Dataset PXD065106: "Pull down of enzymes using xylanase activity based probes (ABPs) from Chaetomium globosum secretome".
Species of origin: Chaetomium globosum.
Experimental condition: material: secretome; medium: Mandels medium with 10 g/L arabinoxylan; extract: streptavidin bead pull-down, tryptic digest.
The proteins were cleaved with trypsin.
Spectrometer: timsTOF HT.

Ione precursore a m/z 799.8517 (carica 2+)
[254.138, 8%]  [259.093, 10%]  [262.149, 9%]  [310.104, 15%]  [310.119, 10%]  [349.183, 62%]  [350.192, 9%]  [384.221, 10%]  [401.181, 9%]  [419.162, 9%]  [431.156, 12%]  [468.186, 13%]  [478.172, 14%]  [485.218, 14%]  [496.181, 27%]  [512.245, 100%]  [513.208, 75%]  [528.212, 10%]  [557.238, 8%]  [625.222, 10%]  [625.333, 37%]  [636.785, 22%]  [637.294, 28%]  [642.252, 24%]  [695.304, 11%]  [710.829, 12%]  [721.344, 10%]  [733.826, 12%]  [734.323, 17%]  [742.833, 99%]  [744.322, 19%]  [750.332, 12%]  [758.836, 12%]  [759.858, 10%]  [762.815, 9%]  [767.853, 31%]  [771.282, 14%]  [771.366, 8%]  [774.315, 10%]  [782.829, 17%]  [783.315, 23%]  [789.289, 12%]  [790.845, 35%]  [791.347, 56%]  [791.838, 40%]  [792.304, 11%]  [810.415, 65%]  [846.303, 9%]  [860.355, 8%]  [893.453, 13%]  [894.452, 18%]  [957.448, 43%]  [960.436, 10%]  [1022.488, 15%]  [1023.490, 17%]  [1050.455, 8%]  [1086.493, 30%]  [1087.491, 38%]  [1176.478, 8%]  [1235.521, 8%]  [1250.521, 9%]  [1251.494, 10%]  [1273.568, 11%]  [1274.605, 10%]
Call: NPDWEM[Oxidation]GQIYSSR
Est. probability: 99%
PTMs: oxidation on M6 | Molecular formula: C68H99N19O24S | Calculated monoisotopic mass: 1597.6831 Da | Backbone bonds with an ion: 10 of 12 | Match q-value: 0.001 | Protein's organism: Chaetomium globosum | Observed mass: 1597.689 Da | Order not fixed by the main ion series: P2-D3, S12-R13
Fragment assignments:
mz,ion
262.149,y2
349.183,y3
512.245,y4
625.333,y5
810.415,y7
957.448,y8
1086.493,y9
636.785,y10²⁺
742.833,y12²⁺
513.208,b4
642.252,b5
789.289,b6
846.303,b7
1250.521,b10
893.453,y8-CH4SO
1022.488,y9-CH4SO
710.829,y12-CH4SO²⁺
733.826,y12-H2O²⁺
734.323,y12-NH3²⁺
310.104,b3-NH3
496.181,b4-NH3
625.222,b5-NH3
771.282,b6-H2O
485.218,a4
767.853,precursor-CH4SO²⁺
790.845,precursor-H2O²⁺
791.347,precursor-NH3²⁺
431.156,internal-DWE
528.212,internal-PDWE
1023.490,y9-CH4SO iso1
1087.491,y9 iso1